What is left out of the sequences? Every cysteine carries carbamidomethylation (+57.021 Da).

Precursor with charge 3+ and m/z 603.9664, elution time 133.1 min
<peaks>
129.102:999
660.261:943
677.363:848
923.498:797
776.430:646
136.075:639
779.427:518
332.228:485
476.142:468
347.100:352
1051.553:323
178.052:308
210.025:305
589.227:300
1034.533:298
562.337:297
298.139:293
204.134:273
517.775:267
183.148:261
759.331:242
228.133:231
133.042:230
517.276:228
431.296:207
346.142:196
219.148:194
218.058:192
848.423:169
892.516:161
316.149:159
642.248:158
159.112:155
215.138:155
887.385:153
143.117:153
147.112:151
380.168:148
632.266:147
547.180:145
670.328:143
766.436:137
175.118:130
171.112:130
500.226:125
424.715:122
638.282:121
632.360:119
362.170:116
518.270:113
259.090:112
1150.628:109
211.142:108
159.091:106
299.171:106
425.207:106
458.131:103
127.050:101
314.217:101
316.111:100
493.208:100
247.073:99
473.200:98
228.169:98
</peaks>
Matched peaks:
147.112,y1
204.134,y2
332.228,y3
431.296,y4
562.337,y5
677.363,y6
776.430,y7
923.498,y8
1051.553,y9
1150.628,y10
218.058,b2
347.100,b3
476.142,b4
589.227,b5
660.261,b6
759.331,b7
887.385,b8
129.102,y1-18
314.217,y3-18
1034.533,y9-17
517.276,y9-18^2
458.131,b4-18
642.248,b6-18
133.042,a1
632.266,a6
143.117,AV-28 internal
171.112,AV internal
228.133,VQ internal
228.169,VK internal
247.073,DM internal
259.090,EE internal
299.171,AVQ internal
316.111,GEE internal
346.142,VDM internal
362.170,FVD internal
493.208,FVDM internal
517.775,y9-18^2 isotope
Assignment: CGEEIAVQFVDMVKGK
Conf.: almost certain, 99%
Elemental formula: C78H128N20O25S2; Precursor error: -1.5 ppm; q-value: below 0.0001; Neutral mass: 1808.877 Da; Stretches of unproven order: C1-G2
Looks chimeric with: DSLIFLVDASK, 2+, precursor 604.33. Ions: b3 316.149, y6 632.360, y7 779.427, y8 892.516

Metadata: Species listed for the study: Homo sapiens and Mus musculus. The proteins underwent trypsin digestion. MS instrument: Q Exactive.